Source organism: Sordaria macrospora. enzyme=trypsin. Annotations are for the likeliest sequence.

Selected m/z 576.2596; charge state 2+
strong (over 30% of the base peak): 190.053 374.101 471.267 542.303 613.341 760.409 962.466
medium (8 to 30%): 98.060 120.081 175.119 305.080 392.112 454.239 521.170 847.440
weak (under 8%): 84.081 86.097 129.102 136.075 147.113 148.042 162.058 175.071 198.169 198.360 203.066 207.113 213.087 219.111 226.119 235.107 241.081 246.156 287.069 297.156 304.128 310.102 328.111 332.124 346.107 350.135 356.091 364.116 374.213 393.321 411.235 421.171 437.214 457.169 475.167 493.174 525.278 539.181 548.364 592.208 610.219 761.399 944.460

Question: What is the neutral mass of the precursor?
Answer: Using (m/z − 1.00728) × 2, the mass is 1150.505 Da.

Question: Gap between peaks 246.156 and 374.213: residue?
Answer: The peaks are 128.057 apart, matching glutamine (Q) with residue mass 128.059.

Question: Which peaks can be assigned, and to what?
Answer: y1 +R 175.119; y2 +A 246.156; y3 +Q 374.213; y4 +P 471.267; y5 +A 542.303; y6 +A 613.341; y7 +F 760.409; y8 +S 847.440; y9 +D 962.466; b1 +[+42.0106]-M[+15.9949] 190.053; b2 +D 305.080; b3 +S 392.112; b4 +F 539.181; b5 +A 610.219; y4-NH3 454.239; y5-NH3 525.278; y9-H2O 944.460; b2-CH4SO 241.081; b2-H2O 287.069; b3-CH4SO 328.111; b3-H2O 374.101; b4-H2O 521.170; b5-H2O 592.208; a1 162.058; a3 364.116; int DS-CO 175.071; int DS 203.066; int SF-CO 207.113; int FA 219.111; int PQ 226.119; int SF 235.107; int APQ 297.156; int DSF-H2O 332.124; int DSF 350.135; int DSFA 421.171; F immonium 120.081

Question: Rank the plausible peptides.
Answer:
* [+42.0106]-M[+15.9949]DSFAAPQAR [0.99]